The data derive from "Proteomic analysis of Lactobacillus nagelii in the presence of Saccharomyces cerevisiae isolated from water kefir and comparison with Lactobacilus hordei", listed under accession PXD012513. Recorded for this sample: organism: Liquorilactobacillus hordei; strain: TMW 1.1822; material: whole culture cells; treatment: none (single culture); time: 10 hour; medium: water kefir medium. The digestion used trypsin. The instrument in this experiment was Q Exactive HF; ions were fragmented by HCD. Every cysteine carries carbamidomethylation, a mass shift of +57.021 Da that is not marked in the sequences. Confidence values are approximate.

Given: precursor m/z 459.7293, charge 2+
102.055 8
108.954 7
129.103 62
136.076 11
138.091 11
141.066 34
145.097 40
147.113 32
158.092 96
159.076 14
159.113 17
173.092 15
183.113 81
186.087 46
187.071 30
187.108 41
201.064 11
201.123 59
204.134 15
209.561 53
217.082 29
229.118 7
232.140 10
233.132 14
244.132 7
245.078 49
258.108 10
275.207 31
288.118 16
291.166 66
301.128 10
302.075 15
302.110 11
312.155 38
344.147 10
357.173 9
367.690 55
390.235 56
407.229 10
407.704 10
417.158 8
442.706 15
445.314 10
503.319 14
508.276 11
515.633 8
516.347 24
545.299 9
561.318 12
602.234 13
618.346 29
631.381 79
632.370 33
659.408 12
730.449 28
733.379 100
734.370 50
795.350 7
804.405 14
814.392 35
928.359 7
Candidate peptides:
1. NADDIVSGK - firm, 99%
PTMs: none
Share of listed intensity explained: 35%
Measured neutral mass: 917.444 Da
Order taken from the database: none
Ion assignments:
| m/z | ion |
|---|---|
| 147.11 | y1+ |
| 204.13 | y2+ |
| 291.17 | y3+ |
| 390.24 | y4+ |
| 503.32 | y5+ |
| 618.35 | y6+ |
| 733.38 | y7+ |
| 804.41 | y8+ |
| 186.09 | b2+ |
| 129.10 | y1-H2O+ |
| 187.11 | y2-NH3+ |
| 158.09 | a2+ |
| 344.15 | int(DDI) |